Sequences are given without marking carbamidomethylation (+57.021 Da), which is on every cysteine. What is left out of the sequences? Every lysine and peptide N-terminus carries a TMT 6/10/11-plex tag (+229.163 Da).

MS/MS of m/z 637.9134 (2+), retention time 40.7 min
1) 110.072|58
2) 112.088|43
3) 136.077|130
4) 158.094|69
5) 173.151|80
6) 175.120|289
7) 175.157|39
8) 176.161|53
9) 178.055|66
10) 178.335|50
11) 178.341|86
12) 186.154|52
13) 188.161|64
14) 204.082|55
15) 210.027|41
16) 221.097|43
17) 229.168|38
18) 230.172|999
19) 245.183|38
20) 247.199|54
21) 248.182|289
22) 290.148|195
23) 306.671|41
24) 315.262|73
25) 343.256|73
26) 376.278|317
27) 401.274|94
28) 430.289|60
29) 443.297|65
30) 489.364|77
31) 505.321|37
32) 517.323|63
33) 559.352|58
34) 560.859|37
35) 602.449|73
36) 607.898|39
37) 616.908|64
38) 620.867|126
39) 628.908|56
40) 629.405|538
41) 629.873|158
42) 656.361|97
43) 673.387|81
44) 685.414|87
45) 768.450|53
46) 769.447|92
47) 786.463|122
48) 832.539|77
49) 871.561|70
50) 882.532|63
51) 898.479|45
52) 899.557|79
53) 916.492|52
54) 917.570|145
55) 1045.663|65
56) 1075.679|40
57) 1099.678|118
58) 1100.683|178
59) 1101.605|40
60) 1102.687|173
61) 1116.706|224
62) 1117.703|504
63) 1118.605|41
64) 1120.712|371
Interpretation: GRTELLK
ID confidence: 45%
Competing matches: GRTEILK - 45%
These differ only by I and L, which have the same mass.
Measured neutral mass: 1273.812 Da
Annotation (first sequence): 112.088 is immonium R-NH3; 230.172 is tag ion; 376.278 is y1+; 443.297 is b2+; 489.364 is y2+; 602.449 is y3+; 628.908 is precursor-H2O++; 629.405 is precursor-NH3++; 656.361 is b4-NH3+; 673.387 is b4+; 769.447 is b5-NH3+; 832.539 is y5+; 871.561 is a6+; 882.532 is b6-NH3+; 899.557 is b6+

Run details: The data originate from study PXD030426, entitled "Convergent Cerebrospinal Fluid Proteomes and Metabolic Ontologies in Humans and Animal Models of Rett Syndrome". Organisms in this study: Homo sapiens and Rattus norvegicus. The proteins were cleaved with trypsin. MS instrument: Orbitrap Fusion Lumos | fragmentation: HCD.